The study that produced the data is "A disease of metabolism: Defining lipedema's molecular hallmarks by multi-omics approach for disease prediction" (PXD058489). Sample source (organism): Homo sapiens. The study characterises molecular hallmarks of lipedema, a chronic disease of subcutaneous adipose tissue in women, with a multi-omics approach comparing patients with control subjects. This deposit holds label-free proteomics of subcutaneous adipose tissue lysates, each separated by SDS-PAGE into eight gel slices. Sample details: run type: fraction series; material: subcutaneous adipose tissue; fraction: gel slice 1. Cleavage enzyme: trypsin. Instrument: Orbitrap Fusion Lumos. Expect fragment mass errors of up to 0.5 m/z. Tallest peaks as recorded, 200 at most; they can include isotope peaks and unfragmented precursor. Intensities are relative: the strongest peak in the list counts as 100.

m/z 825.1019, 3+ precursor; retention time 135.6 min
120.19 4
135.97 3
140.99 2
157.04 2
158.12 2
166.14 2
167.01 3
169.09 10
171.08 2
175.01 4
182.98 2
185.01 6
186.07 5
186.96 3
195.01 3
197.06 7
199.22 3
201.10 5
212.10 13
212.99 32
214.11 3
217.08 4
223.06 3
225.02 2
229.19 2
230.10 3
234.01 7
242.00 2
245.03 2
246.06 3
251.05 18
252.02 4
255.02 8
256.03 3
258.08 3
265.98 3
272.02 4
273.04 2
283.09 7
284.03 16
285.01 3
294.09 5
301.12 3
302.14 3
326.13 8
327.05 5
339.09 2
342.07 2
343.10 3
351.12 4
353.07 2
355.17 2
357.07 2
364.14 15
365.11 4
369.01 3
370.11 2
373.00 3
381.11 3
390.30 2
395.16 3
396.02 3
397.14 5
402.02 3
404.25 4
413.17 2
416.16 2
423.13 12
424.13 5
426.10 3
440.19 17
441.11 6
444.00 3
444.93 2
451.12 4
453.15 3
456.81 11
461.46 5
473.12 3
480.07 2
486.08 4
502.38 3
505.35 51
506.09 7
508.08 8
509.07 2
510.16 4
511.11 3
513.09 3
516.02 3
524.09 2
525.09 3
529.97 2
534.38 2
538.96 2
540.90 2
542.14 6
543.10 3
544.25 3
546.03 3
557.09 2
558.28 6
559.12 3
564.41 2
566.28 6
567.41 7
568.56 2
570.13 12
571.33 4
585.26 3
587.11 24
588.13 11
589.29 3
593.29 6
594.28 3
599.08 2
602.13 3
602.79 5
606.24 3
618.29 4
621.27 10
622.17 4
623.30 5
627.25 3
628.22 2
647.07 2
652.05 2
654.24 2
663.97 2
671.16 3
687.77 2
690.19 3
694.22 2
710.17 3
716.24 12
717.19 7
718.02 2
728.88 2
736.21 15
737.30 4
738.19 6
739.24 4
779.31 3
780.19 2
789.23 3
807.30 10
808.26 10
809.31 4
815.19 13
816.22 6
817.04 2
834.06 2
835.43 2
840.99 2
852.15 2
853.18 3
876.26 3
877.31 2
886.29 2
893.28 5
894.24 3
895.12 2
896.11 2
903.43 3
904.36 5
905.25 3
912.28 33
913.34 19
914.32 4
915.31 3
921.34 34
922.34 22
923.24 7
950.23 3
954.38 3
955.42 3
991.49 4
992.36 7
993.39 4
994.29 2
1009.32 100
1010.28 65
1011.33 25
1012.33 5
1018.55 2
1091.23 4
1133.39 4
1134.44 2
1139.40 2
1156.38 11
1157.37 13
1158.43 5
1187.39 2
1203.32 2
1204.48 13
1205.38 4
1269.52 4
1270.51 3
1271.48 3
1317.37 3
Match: LHLSGIDAN(deam)PNALFPPVEFPAPR
Certainty: 0.55
Alternative assignments: LHLSGIDANPN(deam)ALFPPVEFPAPR - 0.30
The doubt is over which residue is modified.
Protein match: Fatty acid synthase (FASN, P49327); Position in protein: 803-825; Taxon: Homo sapiens; Neutral mass: 2472.284 Da
Identified fragments for the first candidate:
  175.01 y1
  272.02 y2
  343.10 y3
  440.19 y4
  587.11 y5
  716.24 y6
  815.19 y7
  912.28 y8
  456.81 y8(2+)
  1009.32 y9
  505.35 y9(2+)
  1156.38 y10
  1269.52 y11
  251.05 b2
  364.14 b3
  451.12 b4
  508.08 b5
  621.27 b6
  736.21 b7
  807.30 b8
  1133.39 b11
  1204.48 b12
  570.13 y5-17
  423.13 y4-17 or a4
  365.11 b3+i
  441.11 y4+i
  509.07 b5+i
  588.13 y5+i
  622.17 b6+i
  717.19 y6+i
  737.30 b7+i
  816.22 y7+i
  913.34 y8+i
  1010.28 y9+i
  1134.44 b11+i
  1205.38 b12+i
  1270.51 y11+i